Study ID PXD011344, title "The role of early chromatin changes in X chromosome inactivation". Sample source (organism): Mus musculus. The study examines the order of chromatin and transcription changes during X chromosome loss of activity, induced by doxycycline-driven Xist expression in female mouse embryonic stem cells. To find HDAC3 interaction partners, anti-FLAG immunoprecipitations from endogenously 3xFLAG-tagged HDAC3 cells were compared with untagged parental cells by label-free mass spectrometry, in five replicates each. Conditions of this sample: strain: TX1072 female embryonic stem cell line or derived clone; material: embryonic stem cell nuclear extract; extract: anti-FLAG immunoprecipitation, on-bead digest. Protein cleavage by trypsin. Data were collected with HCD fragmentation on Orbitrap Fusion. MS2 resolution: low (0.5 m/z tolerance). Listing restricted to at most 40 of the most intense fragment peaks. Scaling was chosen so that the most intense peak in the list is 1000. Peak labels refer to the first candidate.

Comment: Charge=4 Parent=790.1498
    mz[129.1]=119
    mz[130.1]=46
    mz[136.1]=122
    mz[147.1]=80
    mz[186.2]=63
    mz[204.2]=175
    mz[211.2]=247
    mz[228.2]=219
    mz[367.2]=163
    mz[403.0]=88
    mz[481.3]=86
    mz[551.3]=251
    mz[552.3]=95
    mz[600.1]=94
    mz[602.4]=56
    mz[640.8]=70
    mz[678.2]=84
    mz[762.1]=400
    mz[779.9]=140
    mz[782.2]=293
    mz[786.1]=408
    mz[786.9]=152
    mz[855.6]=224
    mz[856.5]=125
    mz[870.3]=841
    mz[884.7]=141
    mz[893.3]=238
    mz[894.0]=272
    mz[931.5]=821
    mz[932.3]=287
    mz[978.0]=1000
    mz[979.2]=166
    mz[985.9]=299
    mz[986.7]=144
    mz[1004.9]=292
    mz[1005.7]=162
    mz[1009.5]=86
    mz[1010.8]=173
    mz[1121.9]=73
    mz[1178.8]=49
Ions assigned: y1-H2O (129.1), immonium Y (136.1), y1 (147.1), y2-H2O (186.2), y2 (204.2), b2-NH3 (211.2), b2 (228.2), y3 (367.2), b7 2+ (403.0), y4 (481.3), b5 (551.3), b5 isotope (552.3), b13 2+ or y13 2+ (678.2), b22 3+ (762.1), b25 3+ (855.6), y25 3+ (870.3), b27 3+ (931.5), b29 3+ (1004.9)
Candidate peptides:
1) ARPPEPRPPSTPAPPVRDSCSSPPSLNYGK (90%)
Mods: none | Calculated mass: 3156.5775 Da | Precursor mass error: -2.3 ppm | Share of listed intensity explained: 49% | Backbone bonds with an ion: 9 of 29 | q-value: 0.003 | Protein: Protein Shroom2 (Shroom2, A2ALU4) | Residues: 1144-1173 | Organism: Mus musculus